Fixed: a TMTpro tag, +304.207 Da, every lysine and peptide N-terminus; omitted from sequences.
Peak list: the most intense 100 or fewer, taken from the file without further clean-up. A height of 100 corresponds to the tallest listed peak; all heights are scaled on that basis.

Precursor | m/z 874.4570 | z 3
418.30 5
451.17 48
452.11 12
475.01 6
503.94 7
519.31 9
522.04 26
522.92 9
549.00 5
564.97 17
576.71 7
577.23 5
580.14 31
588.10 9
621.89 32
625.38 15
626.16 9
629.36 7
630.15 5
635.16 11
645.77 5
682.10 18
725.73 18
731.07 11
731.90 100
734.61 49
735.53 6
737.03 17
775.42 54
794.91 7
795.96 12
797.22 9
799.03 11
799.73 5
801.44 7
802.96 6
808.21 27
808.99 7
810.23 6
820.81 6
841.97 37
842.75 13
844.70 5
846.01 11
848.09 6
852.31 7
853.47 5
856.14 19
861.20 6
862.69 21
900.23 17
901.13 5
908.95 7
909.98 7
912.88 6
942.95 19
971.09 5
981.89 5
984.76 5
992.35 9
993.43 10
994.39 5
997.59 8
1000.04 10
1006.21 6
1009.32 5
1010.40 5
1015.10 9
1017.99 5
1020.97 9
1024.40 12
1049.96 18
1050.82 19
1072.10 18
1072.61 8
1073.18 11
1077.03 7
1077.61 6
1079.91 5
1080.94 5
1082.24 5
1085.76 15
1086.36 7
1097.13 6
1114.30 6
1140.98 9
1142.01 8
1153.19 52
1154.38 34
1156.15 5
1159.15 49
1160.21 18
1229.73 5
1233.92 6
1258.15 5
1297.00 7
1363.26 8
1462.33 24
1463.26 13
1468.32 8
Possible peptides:
1. GILGYSEEPLVSGDYN(+0.98)GNK, probability 0.90
2. GILGYSEEPLVSGDYNGN(+0.98)K, probability 0.05
Calculated mass: 2620.3518 Da
Intensity explained: 59%
Bond coverage: 15 of 18
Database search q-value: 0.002
Observed mass: 2620.349 Da
Order taken from the database: G1-I2, G4-Y5, S6-E7
Peak labels, taking the likeliest candidate: 451.17 is y(1), 452.11 is y(1) 13C, 475.01 is b(2), 564.97 is y(2), 580.14 is y(8)^2, 588.10 is b(3), 621.89 is y(3), 625.38 is b(9)^2, 629.36 is y(9)^2, 682.10 is b(10)^2, 725.73 is y(11)-H2O^2, 731.90 is b(11)^2, 734.61 is y(11)^2, 737.03 is y(4), 775.42 is b(12)^2, 799.03 is y(12)^2, 808.21 is b(5), 861.20 is b(14)^2, 900.23 is y(5), 901.13 is y(5) 13C, 942.95 is b(15)^2, 1000.04 is b(16)^2, 1006.21 is b(7)-H2O, 1015.10 is y(6), 1072.10 is y(7), 1085.76 is b(18)^2, 1153.19 is b(8), 1154.38 is b(8) 13C, 1159.15 is y(8), 1160.21 is y(8) 13C, 1258.15 is y(9), 1363.26 is b(10), 1462.33 is b(11), 1463.26 is b(11) 13C, 1468.32 is y(11)

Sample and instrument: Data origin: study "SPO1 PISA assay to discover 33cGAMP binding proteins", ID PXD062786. The sample was prepared from Bacillus phage SPO1. The sample: material: phage-infected cell lysate; extract: soluble protein after heat treatment (PISA); multiplexed conditions: buffer control, 3′3′-cGAMP 200 µM, 3′3′-cGG 200 µM; heat gradient 48–58 °C. Digestion: trypsin. Instrument and fragmentation method: Orbitrap Eclipse, CID. Expect fragment mass errors of up to 0.5 m/z.